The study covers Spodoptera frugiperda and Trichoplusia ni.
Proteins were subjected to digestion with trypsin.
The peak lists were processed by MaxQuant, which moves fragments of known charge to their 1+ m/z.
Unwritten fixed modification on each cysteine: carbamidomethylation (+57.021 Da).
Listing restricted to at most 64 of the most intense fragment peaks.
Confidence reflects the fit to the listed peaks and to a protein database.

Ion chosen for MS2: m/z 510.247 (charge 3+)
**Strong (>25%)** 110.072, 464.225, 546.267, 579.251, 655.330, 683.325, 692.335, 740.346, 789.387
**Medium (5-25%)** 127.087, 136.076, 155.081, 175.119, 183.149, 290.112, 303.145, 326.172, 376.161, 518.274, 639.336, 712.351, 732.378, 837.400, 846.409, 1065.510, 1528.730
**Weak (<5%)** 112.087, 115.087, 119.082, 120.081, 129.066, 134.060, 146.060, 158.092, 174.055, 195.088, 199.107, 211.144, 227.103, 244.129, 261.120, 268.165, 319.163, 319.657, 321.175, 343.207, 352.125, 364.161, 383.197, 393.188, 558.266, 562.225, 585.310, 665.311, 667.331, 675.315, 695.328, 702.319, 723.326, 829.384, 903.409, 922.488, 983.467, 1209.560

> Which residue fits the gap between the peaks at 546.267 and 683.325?
Observed 137.058, residue mass 137.059, matched to histidine (H).

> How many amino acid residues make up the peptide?
The peptide has 12 residues.

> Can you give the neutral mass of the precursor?
It comes to 1527.719 Da, via (m/z − 1.00728) × 3.

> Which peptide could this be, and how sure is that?
YRPEHGPLDAW[Dioxidation]R
Probability correct: 90%

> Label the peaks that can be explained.
imm(H) at 110.072; imm(R-NH3) at 112.087; GP-CO internal at 127.087; imm(Y) at 136.076; GP internal at 155.081; y1-NH3 at 158.092; y1 at 175.119; PL-CO internal at 183.149; HG internal at 195.088; PE-CO internal at 199.107; PL internal at 211.144; PE internal at 227.103; GPL internal at 268.165; AW[Dioxidation] internal at 290.112; b2-NH3 at 303.145; PLD internal at 326.172; PEH internal at 364.161; y2-NH3 at 376.161; y2 at 393.188; y3 at 464.225; a4 at 518.274; b4 at 546.267; y4-NH3 at 562.225; y4 at 579.251; a5 at 655.330; b5-H2O at 665.311; y5-NH3 at 675.315; b5 at 683.325; y5 at 692.335; a6 at 712.351; b6-NH3 at 723.326; b6 at 740.346; y6 at 789.387; y7-NH3 at 829.384; b7 at 837.400; y7 at 846.409; y8 at 983.467; b9 at 1065.510; y10 at 1209.560; precursor at 1528.730

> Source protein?
SFRICE_008262 (SFRICE_008262, A0A2H1VCV7, Spodoptera frugiperda), residues 22 to 33 (other genes whose proteins hold it: 2).

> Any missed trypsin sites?
The peptide contains none.